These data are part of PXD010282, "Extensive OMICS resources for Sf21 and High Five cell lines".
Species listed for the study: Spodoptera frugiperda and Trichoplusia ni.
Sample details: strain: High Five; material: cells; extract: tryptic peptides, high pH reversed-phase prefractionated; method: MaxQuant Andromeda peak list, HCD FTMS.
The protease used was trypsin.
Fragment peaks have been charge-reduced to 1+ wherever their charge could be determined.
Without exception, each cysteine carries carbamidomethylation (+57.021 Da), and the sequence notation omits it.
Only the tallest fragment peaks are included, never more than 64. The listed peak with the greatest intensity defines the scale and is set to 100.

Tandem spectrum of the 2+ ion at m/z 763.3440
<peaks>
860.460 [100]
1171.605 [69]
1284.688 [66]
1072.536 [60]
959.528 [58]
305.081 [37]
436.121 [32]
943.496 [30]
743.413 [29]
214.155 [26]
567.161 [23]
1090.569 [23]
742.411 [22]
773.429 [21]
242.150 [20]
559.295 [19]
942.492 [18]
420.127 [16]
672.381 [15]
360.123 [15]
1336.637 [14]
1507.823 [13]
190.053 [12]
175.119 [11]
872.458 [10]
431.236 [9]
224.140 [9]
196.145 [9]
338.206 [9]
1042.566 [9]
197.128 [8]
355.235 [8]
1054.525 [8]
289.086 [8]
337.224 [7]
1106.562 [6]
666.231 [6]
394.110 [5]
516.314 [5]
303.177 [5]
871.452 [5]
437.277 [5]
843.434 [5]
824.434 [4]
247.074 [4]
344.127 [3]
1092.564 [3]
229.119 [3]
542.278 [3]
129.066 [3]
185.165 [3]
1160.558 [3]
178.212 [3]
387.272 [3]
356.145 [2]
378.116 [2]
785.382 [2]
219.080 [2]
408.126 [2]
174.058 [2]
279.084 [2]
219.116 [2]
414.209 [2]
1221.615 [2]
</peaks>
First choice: [Acetyl]-M[Oxidation]DMMVSTLQQQR
Confidence: 0.99
Mods: acetylation on the N-terminus and oxidation on M1
Share of listed intensity explained: 48%
Cleavages seen: 11 of 11
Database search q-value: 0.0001
Neutral mass: 1524.673 Da
Residues the ladder does not order: none
Explained peaks:
y7 860.46
y8 959.53
b2 305.08
b3 436.12
internal-LQ-28 214.16
b4 567.16
y9 1090.57
y6 773.43
internal-LQ 242.15
y4 559.30
y5 672.38
y11 1336.64
b1 190.05
y1 175.12
y3 431.24
b5 666.23
y2 303.18
y7-17 843.43
internal-DM 247.07
internal-DMM 378.12
internal-DM-28 219.08
a3 408.13
y3-17 414.21
y10 1221.62